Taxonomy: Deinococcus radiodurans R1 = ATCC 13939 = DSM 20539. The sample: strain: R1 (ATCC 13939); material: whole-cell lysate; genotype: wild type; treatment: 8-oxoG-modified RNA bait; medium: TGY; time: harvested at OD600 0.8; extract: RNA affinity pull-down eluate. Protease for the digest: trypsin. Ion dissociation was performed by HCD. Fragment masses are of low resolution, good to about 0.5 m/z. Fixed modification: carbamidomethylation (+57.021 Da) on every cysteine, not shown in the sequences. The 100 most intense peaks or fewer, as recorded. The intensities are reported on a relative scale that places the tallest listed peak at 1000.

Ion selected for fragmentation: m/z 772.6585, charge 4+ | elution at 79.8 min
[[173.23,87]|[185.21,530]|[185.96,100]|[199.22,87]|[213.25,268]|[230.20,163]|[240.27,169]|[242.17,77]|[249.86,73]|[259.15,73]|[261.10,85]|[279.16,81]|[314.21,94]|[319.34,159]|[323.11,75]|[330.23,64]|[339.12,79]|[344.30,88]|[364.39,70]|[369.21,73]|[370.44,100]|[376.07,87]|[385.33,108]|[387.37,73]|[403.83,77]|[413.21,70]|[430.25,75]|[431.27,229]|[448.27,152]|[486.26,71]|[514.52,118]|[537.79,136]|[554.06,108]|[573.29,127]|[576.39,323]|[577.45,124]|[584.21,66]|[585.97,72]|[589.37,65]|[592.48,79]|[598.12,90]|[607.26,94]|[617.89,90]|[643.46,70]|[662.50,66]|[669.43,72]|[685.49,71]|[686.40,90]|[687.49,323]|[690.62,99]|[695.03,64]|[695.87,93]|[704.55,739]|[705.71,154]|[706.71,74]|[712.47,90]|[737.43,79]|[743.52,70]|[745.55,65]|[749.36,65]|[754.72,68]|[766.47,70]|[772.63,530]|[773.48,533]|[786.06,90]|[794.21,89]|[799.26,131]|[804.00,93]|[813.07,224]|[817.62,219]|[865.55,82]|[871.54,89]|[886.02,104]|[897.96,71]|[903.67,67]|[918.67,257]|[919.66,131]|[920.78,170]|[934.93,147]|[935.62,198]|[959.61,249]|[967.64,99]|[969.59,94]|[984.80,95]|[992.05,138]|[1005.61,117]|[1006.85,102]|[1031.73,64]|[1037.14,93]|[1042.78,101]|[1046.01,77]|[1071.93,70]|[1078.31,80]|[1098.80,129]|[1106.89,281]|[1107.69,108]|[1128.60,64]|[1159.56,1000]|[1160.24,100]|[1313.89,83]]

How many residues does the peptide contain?
Peptide length = 28 residues.

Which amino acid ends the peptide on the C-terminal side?
Arginine (R).

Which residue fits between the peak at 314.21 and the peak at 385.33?
Subtraction gives 71.12, which matches the residue mass of alanine (A) (71.04).

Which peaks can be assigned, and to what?
319.34 is y3 +GSR; 448.27 is y4 +E; 576.39 is y5 +Q; 704.55 is y6 +Q; 817.62 is y7 +L; 918.67 is y8 +T; 1005.61 is y9 +S; 1106.89 is y10 +T; 554.06 is y10 2+; 1037.14 is y19 2+; 1159.56 is y21 2+ +PF; 959.61 is y26 3+; 213.25 is b2 +VL; 314.21 is b3 +T; 385.33 is b4 +A; 514.52 is b5 +E; 643.46 is b6 +E; 813.07 is b15 2+; 431.27 is y4-NH3; 687.49 is y6-NH3; 1098.80 is b10-H2O; 185.21 is a2; 577.45 is y5 isotope; 705.71 is y6 isotope; 919.66 is y8 isotope

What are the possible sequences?
VLTAEEKPFTSRPPAPFITSTLQQEGSR (confidence 99%)